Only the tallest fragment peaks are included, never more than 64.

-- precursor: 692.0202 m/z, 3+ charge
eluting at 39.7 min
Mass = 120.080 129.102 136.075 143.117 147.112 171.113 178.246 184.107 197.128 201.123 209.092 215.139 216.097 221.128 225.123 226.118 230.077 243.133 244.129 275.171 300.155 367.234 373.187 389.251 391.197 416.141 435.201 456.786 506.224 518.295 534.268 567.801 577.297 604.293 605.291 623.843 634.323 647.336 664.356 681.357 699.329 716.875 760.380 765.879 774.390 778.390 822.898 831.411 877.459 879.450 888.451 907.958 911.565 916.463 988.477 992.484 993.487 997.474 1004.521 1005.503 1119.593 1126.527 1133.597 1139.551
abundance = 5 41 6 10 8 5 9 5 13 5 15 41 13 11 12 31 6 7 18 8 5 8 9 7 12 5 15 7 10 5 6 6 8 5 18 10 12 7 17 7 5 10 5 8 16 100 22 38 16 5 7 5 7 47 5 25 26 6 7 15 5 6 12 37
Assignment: ELGLNDADIKNLMEENKK (very strong)
Calculated monoisotopic mass: 2073.0412 Da
Matched intensity: 40%
Bonds covered: 13 of 17
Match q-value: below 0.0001
Observed mass: 2073.039 Da
Stretches of unproven order: E1-L2, N11-M13, N16-K17
Assignments:
- y1+, 147.112
- y3+, 389.251
- y4+, 518.295
- y5+, 647.336
- y8+, 1005.503
- y9+, 1133.597
- y10++, 623.843
- y11++, 681.357
- y12++, 716.875
- y13++, 774.390
- y14++, 831.411
- y16++, 916.463
- b2+, 243.133
- b3+, 300.155
- y1-H2O+, 129.102
- y8-NH3+, 988.477
- y13-NH3++, 765.879
- y14-NH3++, 822.898
- y16-NH3++, 907.958
- b2-H2O+, 225.123
- a2+, 215.139
- int. LG-CO, 143.117
- int. LG, 171.113
- int. ND, 230.077
- int. NDAD, 416.141
Probably co-isolated: DKFDVPFVC(+57.02)GAK [z=2] - b2+ 244.129, y3+ 275.171, b3+ 391.197, y4+ 435.201, b4+ 506.224, y5+ 534.268, b5+ 605.291, y7+ 778.390, y8+ 877.459, y9+ 992.484, y10+ 1139.551

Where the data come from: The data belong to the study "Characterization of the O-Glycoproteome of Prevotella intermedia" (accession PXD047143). The sample derives from Prevotella intermedia ATCC 25611 = DSM 20706. Recorded for this sample: strain: ATCC 25611. Proteins were cut into peptides with trypsin. Measurements were performed with Orbitrap Fusion Lumos as the instrument.